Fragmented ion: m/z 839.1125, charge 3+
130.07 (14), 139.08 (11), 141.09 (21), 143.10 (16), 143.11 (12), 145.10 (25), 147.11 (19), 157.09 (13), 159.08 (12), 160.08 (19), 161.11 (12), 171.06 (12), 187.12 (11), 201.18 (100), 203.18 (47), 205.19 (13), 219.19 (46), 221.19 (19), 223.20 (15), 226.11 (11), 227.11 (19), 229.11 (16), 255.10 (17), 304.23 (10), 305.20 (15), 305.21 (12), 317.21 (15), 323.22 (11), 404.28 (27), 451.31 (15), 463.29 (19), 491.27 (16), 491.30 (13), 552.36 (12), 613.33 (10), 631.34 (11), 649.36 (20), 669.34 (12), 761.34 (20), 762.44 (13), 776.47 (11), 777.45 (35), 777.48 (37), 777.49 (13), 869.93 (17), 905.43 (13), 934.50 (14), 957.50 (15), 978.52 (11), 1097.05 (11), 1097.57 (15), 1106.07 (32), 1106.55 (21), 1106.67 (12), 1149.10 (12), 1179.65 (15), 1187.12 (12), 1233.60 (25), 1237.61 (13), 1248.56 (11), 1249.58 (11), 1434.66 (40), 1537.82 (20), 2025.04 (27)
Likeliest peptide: [+304.2054]-WGTLTDC[+57.0215]VVMRDPQTK[+304.2054]
Posterior probability: 0.99
Close rivals: none
Mods: an iTRAQ 8-plex tag on the N-terminus, carbamidomethylation on C7 and an iTRAQ 8-plex tag on K16 | Formula: C95[13C]14H179N29[15N]2O32S2 | Calculated monoisotopic mass: 2514.3184 Da | Matched intensity: 20% | Observed mass: 2514.316 Da | Order taken from the database: G2-T3, T5-D6, C7-V8, M10-D12, P13-Q14
Annotation:
451.31 y1
552.36 y2
777.48 y4
1179.65 y7
1537.82 y10
2025.04 y15
491.30 b1
649.36 b3
762.44 b4
978.52 b6
1237.61 b8
869.93 b12^2+
631.34 b3-H2O
305.21 tag ion

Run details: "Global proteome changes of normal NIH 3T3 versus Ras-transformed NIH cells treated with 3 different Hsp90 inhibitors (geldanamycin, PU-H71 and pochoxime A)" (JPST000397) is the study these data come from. Organism(s): Mus musculus. Protease: trypsin. Instrument = TripleTOF 5600.